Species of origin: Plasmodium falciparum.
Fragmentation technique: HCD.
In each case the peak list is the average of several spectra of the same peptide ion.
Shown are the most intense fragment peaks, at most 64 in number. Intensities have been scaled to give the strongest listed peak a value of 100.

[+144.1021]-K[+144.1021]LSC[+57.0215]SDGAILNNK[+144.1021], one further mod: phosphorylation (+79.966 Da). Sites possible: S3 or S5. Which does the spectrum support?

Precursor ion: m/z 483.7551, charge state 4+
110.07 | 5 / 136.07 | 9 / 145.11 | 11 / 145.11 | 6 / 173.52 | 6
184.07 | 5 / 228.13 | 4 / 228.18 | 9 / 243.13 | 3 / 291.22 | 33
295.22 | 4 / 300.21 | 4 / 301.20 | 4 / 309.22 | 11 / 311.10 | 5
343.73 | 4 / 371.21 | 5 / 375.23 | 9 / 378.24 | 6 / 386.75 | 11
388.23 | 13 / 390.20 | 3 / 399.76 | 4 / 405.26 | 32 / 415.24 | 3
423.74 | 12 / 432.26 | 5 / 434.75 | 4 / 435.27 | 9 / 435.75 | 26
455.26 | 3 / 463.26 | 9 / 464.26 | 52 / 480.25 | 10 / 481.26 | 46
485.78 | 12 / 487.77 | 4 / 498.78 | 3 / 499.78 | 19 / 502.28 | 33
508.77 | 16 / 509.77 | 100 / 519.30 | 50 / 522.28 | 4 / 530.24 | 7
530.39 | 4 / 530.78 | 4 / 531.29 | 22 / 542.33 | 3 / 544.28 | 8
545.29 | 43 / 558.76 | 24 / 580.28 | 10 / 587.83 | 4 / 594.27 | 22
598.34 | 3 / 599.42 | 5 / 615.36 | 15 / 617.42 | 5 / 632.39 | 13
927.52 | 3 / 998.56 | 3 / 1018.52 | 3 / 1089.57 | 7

It is on S5, making the peptide [+144.1021]-K[+144.1021]LSC[+57.0215]S[+79.9663]DGAILNNK[+144.1021]. With the modification on S5 there is a fit to b(3)++ at 309.22 and b(3) at 617.42; with it on S3 there is not.

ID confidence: 0.85
Other candidates: [+144.1021]-K[+144.1021]LS[+79.9663]C[+57.0215]SDGAILNNK[+144.1021] (0.15)
Fragment matches, taking the likeliest candidate: 145.11 -> whole tag; 228.13 -> internal LN; 291.22 -> y(1); 300.21 -> b(3)-H2O++; 309.22 -> b(3)++; 388.23 -> y(2)-NH3; 405.26 -> y(2); 423.74 -> b(5)-H3PO4++; 455.26 -> internal ILNN; 481.26 -> b(6)-H3PO4++; 502.28 -> y(3)-NH3; 509.77 -> b(7)-H3PO4++; 519.30 -> y(3); 530.39 -> b(2); 545.29 -> b(8)-H3PO4++; 558.76 -> b(7)++; 594.27 -> b(8)++; 599.42 -> b(3)-H2O; 615.36 -> y(4)-NH3; 617.42 -> b(3); 632.39 -> y(4); 1018.52 -> b(7)-H3PO4; 1089.57 -> b(8)-H3PO4